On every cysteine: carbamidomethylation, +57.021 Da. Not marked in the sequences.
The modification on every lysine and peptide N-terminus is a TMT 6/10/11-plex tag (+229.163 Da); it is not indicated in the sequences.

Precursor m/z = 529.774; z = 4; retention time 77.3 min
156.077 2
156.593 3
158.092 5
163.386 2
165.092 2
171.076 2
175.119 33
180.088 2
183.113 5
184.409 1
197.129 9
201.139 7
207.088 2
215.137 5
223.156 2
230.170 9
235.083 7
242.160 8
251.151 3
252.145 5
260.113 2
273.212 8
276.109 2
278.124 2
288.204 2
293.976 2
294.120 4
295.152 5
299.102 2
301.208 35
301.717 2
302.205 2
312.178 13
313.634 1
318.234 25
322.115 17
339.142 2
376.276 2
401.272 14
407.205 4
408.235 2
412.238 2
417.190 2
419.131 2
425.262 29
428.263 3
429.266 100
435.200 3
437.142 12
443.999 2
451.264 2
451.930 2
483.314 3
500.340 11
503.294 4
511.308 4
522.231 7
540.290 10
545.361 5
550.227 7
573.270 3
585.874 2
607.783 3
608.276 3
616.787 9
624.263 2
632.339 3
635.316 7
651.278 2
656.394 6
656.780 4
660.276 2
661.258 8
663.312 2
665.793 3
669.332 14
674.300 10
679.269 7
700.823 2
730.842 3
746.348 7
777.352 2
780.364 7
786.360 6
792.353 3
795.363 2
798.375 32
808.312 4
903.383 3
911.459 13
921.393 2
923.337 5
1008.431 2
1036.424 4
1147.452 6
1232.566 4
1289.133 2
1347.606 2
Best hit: AQVQLDSD[Dehydrated]HLEEDIHR (confidence 75%); else AQVQLDS[Dehydrated]DHLEEDIHR (confidence 10%)
Source protein: Neurofilament medium polypeptide (Nefm, P08553); Location: 167-182; Precursor neutral mass: 2115.067 Da
Peak assignments, taking the likeliest candidate:
y1 175.119
y2 312.178
y2++ 156.593
y3 425.262
y4 540.290
y5 669.332
y6 798.375
y7 911.459
y9++ 573.270
y10 1232.566
y10++ 616.787
y11 1347.606
y11++ 674.300
y12++ 730.842
b1 301.208
b2 429.266
b4 656.394
y1-NH3 158.092
y2-NH3 295.152
y3-NH3 408.235
y6-H2O 780.364
y10-H2O++ 607.783
y10-NH3++ 608.276
y11-NH3++ 665.793
y13-NH3++ 786.360
b2-NH3 412.238
b3-NH3 511.308
a1 273.212
a2 401.272
a3 500.340
int(D[Dehydrated]H-CO) 207.088
int(HL-CO) 223.156
int(D[Dehydrated]H) 235.083
int(HL) 251.151
int(SD[Dehydrated]H) 322.115
int(SD[Dehydrated]HL) 435.200
int(DSD[Dehydrated]H) 437.142
intact tag 230.170

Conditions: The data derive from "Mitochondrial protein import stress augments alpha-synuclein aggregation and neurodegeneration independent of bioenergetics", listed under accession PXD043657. Species sampled: Mus musculus. Experimental condition: material: spinal cord, Triton X-100 insoluble fraction; extract: 0.5% Triton X-100 insoluble fraction. Enzymatic digestion was performed using trypsin. MS instrument: Orbitrap Fusion Lumos.